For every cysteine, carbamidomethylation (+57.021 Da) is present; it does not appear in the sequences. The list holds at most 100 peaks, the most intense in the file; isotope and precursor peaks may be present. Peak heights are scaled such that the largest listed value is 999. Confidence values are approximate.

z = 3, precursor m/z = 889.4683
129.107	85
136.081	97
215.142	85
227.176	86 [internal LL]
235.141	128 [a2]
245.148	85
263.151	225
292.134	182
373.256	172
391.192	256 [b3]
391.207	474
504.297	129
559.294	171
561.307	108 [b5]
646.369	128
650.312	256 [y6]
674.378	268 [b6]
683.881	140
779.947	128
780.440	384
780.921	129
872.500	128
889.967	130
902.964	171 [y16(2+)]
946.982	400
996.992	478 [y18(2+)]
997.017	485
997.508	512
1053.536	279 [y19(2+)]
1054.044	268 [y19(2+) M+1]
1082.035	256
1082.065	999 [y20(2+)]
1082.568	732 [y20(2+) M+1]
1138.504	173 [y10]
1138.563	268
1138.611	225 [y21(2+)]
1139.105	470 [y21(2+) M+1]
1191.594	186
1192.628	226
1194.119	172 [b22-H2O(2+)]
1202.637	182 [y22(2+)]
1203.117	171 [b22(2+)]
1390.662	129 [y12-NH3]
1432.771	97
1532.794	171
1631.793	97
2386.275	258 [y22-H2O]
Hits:
  VYQLGITSNGLLLRPEFDGTETSR [0.90]
Formula: C117H188N32O39; Monoisotopic mass: 2665.3711 Da; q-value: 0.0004; From protein: Uncharacterized protein (D915_004712, A0A4E0S1H3); Location: 166-189; Taxon: Fasciola hepatica; Neutral mass: 2665.383 Da; Residues whose order the peaks leave open: V1-Y2, T7-S8, N9-R14, P15-D18, G19-T22, S23-R24

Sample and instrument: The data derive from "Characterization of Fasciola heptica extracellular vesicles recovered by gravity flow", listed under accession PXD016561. The biological source of the sample is Fasciola hepatica. The study characterises the protein cargo of extracellular vesicles released in vitro by adult Fasciola hepatica and isolated by a gravity flow dialysis method, comparing it with vesicles from differential centrifugation, and tests their immunomodulatory effects on murine dendritic cells. The deposited data are a shotgun proteomics identification of the gravity-flow vesicles. Recorded for this sample: material: extracellular vesicles from excretory-secretory products; time: adult stage, 5 h culture; extract: gravity flow dialysis isolation. Protease used: trypsin.